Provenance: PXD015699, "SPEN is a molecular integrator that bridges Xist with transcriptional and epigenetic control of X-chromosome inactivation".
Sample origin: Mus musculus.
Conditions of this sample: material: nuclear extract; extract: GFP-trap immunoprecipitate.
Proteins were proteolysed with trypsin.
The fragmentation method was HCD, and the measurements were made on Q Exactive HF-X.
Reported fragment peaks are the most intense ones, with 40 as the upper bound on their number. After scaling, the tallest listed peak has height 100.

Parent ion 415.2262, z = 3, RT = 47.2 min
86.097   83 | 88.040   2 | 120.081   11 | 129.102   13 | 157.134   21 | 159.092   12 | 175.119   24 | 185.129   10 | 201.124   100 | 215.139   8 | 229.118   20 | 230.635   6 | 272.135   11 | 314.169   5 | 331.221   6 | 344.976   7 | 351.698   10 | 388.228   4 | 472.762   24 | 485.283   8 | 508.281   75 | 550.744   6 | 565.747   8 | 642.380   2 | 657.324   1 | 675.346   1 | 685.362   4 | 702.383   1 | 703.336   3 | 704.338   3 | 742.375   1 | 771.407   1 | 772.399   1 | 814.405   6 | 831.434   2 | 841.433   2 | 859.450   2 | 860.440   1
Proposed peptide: DLAIEIEERR (prob. 99%)
Elemental formula: C52H90N16O19; Error: -0.0 ppm; Bond coverage: 7 of 9; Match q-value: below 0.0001; Protein's organism: Mus musculus; Order not fixed by the main ion series: D1-L2, I6-E7
Annotation:
86.097   83 [Imm-L/I] | 88.040   2 [a1+] | 120.081   11 [?] | 129.102   13 [?] | 157.134   21 [int(LA-CO)] | 159.092   12 [?] | 175.119   24 [y1+] | 185.129   10 [int(LA)] | 201.124   100 [a2+] | 215.139   8 [?] | 229.118   20 [b2+] | 230.635   6 [y3++] | 272.135   11 [?] | 314.169   5 [int(AIE)] | 331.221   6 [y2+] | 344.976   7 [?] | 351.698   10 [y5++] | 388.228   4 [?] | 472.762   24 [y7++] | 485.283   8 [?] | 508.281   75 [y8++] | 550.744   6 [?] | 565.747   8 [?] | 642.380   2 [?] | 657.324   1 [?] | 675.346   1 [?] | 685.362   4 [y5-NH3+] | 702.383   1 [y5+] | 703.336   3 [?] | 704.338   3 [?] | 742.375   1 [?] | 771.407   1 [?] | 772.399   1 [?] | 814.405   6 [y6-NH3+] | 831.434   2 [y6+] | 841.433   2 [?] | 859.450   2 [?] | 860.440   1 [?]